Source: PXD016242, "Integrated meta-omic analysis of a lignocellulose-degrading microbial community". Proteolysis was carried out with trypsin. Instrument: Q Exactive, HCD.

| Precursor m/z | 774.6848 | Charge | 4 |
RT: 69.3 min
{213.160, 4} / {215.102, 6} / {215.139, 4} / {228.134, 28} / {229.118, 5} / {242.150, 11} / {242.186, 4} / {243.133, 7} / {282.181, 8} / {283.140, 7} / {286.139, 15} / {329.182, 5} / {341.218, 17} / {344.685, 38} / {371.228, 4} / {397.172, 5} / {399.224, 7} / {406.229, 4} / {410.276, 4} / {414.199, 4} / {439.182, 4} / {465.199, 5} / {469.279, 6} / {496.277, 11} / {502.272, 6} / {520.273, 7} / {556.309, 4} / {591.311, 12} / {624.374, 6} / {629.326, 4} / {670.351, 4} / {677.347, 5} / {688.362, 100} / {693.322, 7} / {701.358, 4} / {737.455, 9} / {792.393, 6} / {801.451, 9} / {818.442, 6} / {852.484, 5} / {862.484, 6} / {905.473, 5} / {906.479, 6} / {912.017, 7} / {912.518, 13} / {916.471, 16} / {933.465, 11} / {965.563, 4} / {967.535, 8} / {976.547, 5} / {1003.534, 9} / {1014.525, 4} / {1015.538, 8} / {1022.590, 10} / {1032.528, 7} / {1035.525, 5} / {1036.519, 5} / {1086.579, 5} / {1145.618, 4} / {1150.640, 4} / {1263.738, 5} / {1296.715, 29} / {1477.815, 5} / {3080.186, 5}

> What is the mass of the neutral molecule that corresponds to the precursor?
3094.710 Da, which is the difference m/z − 1.00728 multiplied by 4.

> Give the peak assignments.
- y7, 688.362
- y7(2+), 344.685
- y13, 1296.715
- b2, 228.134
- b3, 341.218
- y9, 916.471
- internal-GLD, 286.139
- y18(2+) isotope, 912.518
- y6, 591.311
- b8, 933.465
- internal-PLAVD, 496.277
- internal-LQ, 242.150
- y8, 801.451
- internal-PLA, 282.181
- y10, 1015.538
- y19-NH3(2+), 967.535
- internal-PAN, 283.140
- internal-GLDL, 399.224
- b9, 1032.528
- y5, 520.273
- y18(2+), 912.017
- b4, 469.279
- internal-VD, 215.102
- b7, 818.442
- internal-LD, 229.118
- y11, 1086.579
- internal-LQS, 329.182
- internal-SYVD, 465.199
- a8, 905.473
- b6-H2O, 701.358
- y4, 406.229
- internal-VL, 213.160
- b5, 556.309
- b10, 1145.618
- internal-KPLA, 410.276
- y7-H2O, 670.351
- b9-H2O, 1014.525
- internal-QGLD, 414.199
- internal-LK, 242.186

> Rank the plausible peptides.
{"NILQSYVDVLQGLDLKPLAVDIPANSTAK": "99%"}

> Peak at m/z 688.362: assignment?
The identity of the m/z 688.362 peak is y7: the last 7 residues (PANSTAK), charge 1+.

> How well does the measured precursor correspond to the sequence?
Theoretical m/z 774.6801; mass error +6.0 ppm.